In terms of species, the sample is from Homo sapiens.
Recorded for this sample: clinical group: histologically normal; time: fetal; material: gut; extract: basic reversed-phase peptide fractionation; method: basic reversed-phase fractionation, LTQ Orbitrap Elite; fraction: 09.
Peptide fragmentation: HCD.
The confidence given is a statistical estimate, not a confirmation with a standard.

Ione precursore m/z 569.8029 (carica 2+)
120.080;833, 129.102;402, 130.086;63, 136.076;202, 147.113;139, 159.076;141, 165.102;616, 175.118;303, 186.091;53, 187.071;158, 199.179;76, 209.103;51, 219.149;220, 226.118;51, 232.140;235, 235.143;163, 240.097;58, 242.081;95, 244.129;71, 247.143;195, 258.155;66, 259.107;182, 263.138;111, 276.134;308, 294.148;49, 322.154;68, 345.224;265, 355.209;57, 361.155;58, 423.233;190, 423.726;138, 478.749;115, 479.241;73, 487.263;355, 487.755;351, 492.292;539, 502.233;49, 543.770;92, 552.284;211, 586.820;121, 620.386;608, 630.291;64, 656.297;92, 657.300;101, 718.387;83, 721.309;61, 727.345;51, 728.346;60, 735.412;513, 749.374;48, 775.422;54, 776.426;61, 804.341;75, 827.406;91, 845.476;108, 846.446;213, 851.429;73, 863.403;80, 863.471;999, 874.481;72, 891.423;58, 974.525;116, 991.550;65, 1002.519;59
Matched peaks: Imm-F 120.080; y1 175.118; y2 232.140; internal DK 244.129; b2-17 259.107; b2 276.134; y3 345.224; y7-18^2 423.233; y7-17^2 423.726; y8-18^2 487.263; y8-17^2 487.755; y4 492.292; y5 620.386; b5-17 630.291; y6-17 718.387; y6 735.412; y7-17 846.446; y7 863.471
Possible identities:
1. FQQDKFLGR	almost certain, 99%
Mass error: -1.6 ppm
Protein: Prostaglandin-H2 D-isomerase (PTGDS, P41222)
Species: Homo sapiens
Neutral mass: 1137.591 Da